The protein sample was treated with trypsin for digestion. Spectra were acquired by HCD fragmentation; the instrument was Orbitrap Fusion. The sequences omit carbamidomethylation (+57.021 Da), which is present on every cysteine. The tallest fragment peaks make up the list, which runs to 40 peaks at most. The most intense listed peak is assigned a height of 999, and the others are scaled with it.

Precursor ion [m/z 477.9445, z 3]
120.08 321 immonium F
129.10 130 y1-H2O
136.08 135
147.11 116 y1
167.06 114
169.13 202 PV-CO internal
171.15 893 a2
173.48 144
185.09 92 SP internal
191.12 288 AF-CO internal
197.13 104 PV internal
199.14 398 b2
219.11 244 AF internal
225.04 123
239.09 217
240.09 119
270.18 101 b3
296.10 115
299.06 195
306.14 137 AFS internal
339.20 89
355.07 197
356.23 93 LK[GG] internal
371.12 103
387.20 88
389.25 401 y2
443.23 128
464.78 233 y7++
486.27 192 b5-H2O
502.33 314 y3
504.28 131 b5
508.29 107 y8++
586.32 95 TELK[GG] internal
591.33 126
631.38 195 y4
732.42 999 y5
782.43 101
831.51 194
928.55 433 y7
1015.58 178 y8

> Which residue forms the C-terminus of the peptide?
Lysine, K.

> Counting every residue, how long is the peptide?
Its length is 12 residues.

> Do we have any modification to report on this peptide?
Yes, the peptide has a diglycine remnant of ubiquitin on K11.

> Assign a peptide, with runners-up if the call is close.
VVAFSPVTELK[GG]K
ID confidence: secure, 99%

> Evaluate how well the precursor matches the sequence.
The expected m/z is 477.9450, making the error -1.1 ppm.

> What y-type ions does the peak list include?
y1, y2, y3, y4, y5, y7 and y8.